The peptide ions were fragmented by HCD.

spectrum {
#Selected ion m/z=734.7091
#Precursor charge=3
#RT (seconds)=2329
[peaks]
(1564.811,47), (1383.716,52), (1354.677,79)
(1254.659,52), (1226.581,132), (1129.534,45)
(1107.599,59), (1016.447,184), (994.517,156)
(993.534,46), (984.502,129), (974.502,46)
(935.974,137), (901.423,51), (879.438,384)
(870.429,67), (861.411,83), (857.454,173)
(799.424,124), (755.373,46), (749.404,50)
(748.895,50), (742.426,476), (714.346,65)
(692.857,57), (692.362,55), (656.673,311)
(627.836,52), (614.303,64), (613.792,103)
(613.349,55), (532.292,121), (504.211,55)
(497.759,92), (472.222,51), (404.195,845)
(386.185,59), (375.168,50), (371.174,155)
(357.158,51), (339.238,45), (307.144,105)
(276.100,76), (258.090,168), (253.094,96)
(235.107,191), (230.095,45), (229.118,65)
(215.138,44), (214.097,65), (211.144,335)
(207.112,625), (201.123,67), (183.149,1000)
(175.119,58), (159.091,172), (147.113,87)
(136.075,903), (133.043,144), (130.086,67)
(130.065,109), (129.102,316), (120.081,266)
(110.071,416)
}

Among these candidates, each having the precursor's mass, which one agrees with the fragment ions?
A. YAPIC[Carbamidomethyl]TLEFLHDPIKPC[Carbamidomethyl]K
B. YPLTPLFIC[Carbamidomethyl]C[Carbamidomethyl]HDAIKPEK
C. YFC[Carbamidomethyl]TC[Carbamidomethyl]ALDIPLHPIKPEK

Option: A; peptide: YAPIC[Carbamidomethyl]TLEFLHDPIKPC[Carbamidomethyl]K.

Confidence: confident, 99%
Peaks accounted for: imm H (110.071) | imm F (120.081) | y1-H2O (129.102) | y1-NH3 (130.086) | imm C(cam) (133.043) | imm Y (136.075) | y1 (147.113) | internal PI-CO (183.149) | a2 (207.112) | internal PI (211.144) | internal TL (215.138) | internal PC[Carbamidomethyl]-CO (230.095) | b2 (235.107) | internal HD (253.094) | internal PC[Carbamidomethyl] (258.090) | y2 (307.144) | internal PIK (339.238) | internal IC[Carbamidomethyl]T-H2O (357.158) | internal PIC[Carbamidomethyl] (371.174) | internal IC[Carbamidomethyl]T (375.168) | y3-H2O (386.185) | y3 (404.195) | internal PIC[Carbamidomethyl]T (472.222) | y8++ (497.759) | internal C[Carbamidomethyl]TLE (504.211) | y4 (532.292) | y10++ (627.836) | y16+++ (656.673) | y11++ (692.362) | y11++ 13C (692.857) | internal PIC[Carbamidomethyl]TLE (714.346) | y6 (742.426) | y12++ (748.895) | y13++ (799.424) | y7 (857.454) | y14-H2O++ (870.429) | y14++ (879.438) | y15++ (935.974) | y16++ (984.502) | y8 (994.517) | y9 (1107.599) | y10 (1254.659) | y11 (1383.716)